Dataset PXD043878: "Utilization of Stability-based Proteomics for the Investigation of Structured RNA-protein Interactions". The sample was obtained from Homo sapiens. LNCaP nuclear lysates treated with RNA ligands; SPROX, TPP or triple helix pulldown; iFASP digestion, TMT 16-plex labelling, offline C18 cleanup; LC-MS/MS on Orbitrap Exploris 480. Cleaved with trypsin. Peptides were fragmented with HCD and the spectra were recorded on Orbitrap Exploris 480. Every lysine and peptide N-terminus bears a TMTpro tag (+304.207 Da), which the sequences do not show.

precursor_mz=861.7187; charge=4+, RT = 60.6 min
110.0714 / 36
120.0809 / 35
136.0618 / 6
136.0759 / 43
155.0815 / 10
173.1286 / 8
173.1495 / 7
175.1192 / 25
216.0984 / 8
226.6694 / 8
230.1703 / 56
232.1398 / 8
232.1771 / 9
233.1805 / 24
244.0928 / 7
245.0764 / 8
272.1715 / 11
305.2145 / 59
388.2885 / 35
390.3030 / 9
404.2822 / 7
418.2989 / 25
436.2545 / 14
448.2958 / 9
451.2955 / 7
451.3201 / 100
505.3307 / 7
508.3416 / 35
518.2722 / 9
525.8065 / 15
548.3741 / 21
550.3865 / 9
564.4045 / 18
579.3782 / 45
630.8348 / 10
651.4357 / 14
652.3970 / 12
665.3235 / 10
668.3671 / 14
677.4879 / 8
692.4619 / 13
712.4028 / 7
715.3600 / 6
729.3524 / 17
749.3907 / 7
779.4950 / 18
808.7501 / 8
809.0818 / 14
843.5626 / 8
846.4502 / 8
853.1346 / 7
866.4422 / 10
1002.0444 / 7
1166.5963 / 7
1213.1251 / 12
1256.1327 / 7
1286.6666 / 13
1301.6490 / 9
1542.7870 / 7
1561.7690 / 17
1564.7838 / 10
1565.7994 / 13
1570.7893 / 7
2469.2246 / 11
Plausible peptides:
#1 SRAEAESMYQIKYEELQSLAGK	0.99
Molecular formula: C133[13C]21H250N32[15N]6O47S; Theoretical neutral mass: 3442.8588 Da; Error: -3.8 ppm; Intensity explained: 39%; Bonds covered: 12 of 21; Protein match: Keratin, type II cytoskeletal 8 (KRT8, P05787); Protein positions: 274-295; Organism: Homo sapiens; Stretches of unproven order: S1-S7, M8-Y9, Y13-E15
Ions assigned: 451.3201 y1, 305.2145 tag ion, 579.3782 y3, 136.0759 immonium Y, 508.3416 y2, 779.4950 y5, 729.3524 b10²⁺, 809.0818 b15³⁺+i, 668.3671 b12³⁺, 692.4619 y4, 665.3235 b9²⁺, 518.2722 b7²⁺, 808.7501 b15³⁺, 846.4502 b16³⁺, 1002.0444 b12²⁺, 1542.7870 a11, 1570.7893 b11